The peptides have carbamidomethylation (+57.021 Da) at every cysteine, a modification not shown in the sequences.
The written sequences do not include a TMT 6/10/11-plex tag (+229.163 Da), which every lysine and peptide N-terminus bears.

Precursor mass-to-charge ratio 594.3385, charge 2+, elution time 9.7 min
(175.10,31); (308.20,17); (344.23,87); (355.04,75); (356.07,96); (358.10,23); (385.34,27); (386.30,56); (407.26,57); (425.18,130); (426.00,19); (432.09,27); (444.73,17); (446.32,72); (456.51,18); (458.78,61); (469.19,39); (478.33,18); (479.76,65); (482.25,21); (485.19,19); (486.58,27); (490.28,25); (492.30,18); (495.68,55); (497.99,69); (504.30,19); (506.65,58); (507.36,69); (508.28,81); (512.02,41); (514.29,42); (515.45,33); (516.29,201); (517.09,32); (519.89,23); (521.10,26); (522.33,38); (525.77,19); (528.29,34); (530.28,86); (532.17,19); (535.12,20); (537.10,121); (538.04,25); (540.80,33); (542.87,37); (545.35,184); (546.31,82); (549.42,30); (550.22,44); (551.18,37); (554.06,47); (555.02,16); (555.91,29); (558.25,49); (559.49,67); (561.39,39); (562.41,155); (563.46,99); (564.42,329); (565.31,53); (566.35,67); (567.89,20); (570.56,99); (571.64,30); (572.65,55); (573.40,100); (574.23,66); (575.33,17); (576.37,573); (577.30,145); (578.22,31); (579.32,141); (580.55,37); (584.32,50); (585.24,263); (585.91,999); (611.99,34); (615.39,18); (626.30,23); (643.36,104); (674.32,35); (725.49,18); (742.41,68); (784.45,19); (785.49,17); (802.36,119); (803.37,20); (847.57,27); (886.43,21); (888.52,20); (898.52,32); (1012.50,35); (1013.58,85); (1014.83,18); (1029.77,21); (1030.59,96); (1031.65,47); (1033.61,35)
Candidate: RQEVSSPR
Certainty: 0.99
Alternative assignments: none
Modifications: only the fixed ones
Formula: C46[13C]4H87N16[15N]O16
Error: +0.3 ppm
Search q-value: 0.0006
Source protein: TRAF family member-associated NF-kappa-B activator (TANK, Q92844)
Location: 112-119
Neutral mass: 1186.662 Da
Order taken from the database: S5-P7
Assignments: 175.10 y1, 446.32 y4, 545.35 y5, 674.32 y6, 802.36 y7, 386.30 b1, 514.29 b2, 643.36 b3, 742.41 b4, 1013.58 b7, 528.29 y5-NH3, 626.30 b3-NH3, 898.52 b6-H2O, 585.24 precursor-H2O++, 546.31 y5 13C, 803.37 y7 13C

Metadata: Derived from Homo sapiens. Conditions of this sample: fraction: 5. The proteins had been digested by trypsin. Spectra were recorded on Orbitrap Fusion Lumos using CID fragmentation. Fragments were measured at unit resolution, so match them within 0.5 m/z.